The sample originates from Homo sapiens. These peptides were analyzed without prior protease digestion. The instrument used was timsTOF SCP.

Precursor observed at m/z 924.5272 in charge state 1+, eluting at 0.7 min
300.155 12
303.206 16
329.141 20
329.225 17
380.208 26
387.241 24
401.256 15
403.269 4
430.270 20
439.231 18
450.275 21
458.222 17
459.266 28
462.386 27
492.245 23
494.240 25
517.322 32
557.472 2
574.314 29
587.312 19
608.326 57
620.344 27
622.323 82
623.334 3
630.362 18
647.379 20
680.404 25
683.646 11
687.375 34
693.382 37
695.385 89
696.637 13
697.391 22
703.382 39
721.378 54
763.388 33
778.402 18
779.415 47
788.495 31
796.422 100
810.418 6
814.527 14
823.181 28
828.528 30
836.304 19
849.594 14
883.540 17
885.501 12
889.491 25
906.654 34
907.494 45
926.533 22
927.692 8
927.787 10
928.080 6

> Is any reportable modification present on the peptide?
No, there is none to report.

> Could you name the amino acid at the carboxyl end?
K, that is, lysine.

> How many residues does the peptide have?
The peptide has 9 residues.

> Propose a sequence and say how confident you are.
KTSSAFVGK
ID confidence: 0.99

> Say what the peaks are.
303.206 → y3
450.275 → y4
458.222 → b5-NH3
608.326 → y6
622.323 → b6
623.334 → b6 iso1
695.385 → y7
703.382 → b7-H2O
721.378 → b7
778.402 → b8
779.415 → y8-NH3
796.422 → y8
907.494 → p-NH3

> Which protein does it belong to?
26S proteasome non-ATPase regulatory subunit 1 (PSMD1, Q99460), residues 302 to 310.

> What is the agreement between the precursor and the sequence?
By calculation the m/z is 924.5149, which means an error of +13.3 ppm.